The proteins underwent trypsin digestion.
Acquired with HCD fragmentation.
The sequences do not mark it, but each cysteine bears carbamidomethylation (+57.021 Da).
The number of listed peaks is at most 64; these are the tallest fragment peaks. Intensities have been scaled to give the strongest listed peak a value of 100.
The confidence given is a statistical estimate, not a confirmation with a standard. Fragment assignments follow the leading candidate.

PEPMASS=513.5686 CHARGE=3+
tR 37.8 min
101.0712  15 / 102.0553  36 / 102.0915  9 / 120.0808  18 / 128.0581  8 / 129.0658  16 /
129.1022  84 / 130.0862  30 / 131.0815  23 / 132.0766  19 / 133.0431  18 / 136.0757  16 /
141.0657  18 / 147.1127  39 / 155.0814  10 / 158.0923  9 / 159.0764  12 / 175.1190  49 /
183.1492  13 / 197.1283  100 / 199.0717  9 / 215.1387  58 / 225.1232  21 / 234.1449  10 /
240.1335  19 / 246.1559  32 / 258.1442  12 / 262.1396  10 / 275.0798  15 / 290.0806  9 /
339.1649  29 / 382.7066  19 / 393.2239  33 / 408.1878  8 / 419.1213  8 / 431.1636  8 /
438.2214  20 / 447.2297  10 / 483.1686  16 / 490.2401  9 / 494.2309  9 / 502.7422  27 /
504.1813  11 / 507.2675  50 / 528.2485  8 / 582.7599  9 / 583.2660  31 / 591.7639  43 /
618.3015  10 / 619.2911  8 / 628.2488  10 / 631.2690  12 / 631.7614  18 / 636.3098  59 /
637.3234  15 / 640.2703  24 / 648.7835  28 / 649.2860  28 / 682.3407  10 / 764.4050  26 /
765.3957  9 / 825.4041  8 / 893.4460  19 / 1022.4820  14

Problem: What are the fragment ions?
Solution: y1 = 175.1190 | y2 = 246.1559 | y3 = 393.2239 | y4 = 507.2675 | y5 = 636.3098 | y6 = 764.4050 | y6^2+ = 382.7066 | y7 = 893.4460 | y7^2+ = 447.2297 | y8 = 1022.4820 | y9^2+ = 591.7639 | y10^2+ = 648.7835 | y1-17 = 158.0923 | y4-17 = 490.2401 | y5-18 = 618.3015 | y7-18^2+ = 438.2214 | y8-18^2+ = 502.7422 | y9-18^2+ = 582.7599 | y10-17^2+ = 640.2703 | b2-18 = 225.1232 | b3-18 = 339.1649 | a1 = 102.0553 | a2 = 215.1387 | internal EK-18 = 240.1335 | internal EK = 258.1442 | internal NC = 275.0798 | internal CE = 290.0806 | internal CEE = 419.1213 | F immonium = 120.0808 | C(cam) immonium = 133.0431 | y10^2+ M+1 = 649.2860

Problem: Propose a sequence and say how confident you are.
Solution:
1. ELNCEEKENFAR: very high, 99%